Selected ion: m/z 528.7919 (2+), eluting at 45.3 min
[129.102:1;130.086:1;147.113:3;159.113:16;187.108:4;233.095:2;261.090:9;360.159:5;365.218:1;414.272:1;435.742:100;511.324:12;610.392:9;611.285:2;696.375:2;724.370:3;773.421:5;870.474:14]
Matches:
#1 SVPM(diox)VPPGIK (0.90)
Chemical formula: C47H81N11O14S | Cleavages seen: 6 of 9 | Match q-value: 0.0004 | Residues the ladder does not order: S1-V2, P7-I9
What each peak is: 147.113 is y1; 414.272 is y4; 511.324 is y5; 610.392 is y6; 773.421 is y7; 870.474 is y8; 435.742 is y8²⁺; 187.108 is b2; 129.102 is y1-H2O; 130.086 is y1-NH3; 159.113 is a2; 233.095 is internal PM(diox)-CO; 261.090 is internal PM(diox); 360.159 is internal VPM(diox); 365.218 is internal PPGI; 611.285 is internal PM(diox)VPPG

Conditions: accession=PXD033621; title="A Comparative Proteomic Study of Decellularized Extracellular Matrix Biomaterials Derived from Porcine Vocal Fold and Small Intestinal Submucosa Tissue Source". The sample derives from Sus scrofa. Experimental condition: material: small intestinal submucosa; treatment: decellularized (commercial). The proteins underwent trypsin digestion. What were the spectra measured on? Orbitrap Fusion.